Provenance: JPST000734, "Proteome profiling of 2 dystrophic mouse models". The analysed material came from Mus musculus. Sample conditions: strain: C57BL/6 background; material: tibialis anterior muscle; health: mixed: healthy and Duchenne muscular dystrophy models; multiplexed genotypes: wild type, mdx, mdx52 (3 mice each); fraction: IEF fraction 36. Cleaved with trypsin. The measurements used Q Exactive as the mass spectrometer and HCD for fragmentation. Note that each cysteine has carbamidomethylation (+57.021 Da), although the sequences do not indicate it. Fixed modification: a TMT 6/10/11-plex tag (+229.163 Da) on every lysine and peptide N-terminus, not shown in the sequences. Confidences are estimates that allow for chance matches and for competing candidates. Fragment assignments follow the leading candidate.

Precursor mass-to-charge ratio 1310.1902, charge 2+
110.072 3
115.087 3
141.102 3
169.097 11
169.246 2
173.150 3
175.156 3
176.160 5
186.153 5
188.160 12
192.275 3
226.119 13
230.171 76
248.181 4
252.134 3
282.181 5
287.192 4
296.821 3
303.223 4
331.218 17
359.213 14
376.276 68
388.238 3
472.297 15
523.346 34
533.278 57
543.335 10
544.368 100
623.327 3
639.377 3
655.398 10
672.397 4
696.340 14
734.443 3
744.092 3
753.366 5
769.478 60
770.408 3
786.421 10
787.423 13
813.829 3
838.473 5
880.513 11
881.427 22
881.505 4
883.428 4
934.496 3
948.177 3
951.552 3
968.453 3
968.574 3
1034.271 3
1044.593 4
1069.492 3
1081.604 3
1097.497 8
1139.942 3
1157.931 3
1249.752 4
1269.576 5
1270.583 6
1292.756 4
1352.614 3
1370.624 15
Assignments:
ion	m/z
y1 +K	376.28
y3 +PA	544.37
y5 +PQ	769.48
y7 +AQ	968.57
y10 +PAL	1249.75
b1 +T	331.22
b3 +SD	533.28
b4 +Y	696.34
b5 +G	753.37
b6 +Q	881.43
b7 +S	968.45
b8 +E	1097.50
b10 +TA	1269.58
b11 +T	1370.62
y4-NH3	655.40
y6-NH3	880.51
y7-NH3	951.55
b11-H2O	1352.61
a1	303.22
internal PA-CO	141.10
internal PA	169.10
internal QP	226.12
internal PAL	282.18
tag ion	230.17
b10 M+1	1270.58
Rank 1: TSDYGQSETATPALAQPQPAK
Chance of being right: 0.99
Lower-ranked matches: -
Explained intensity: 71%; Backbone bonds with an ion: 13 of 20; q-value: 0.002; Residues the ladder does not order: S2-D3, T9-A10, P12-L14, A15-Q16, P17-Q18, P19-A20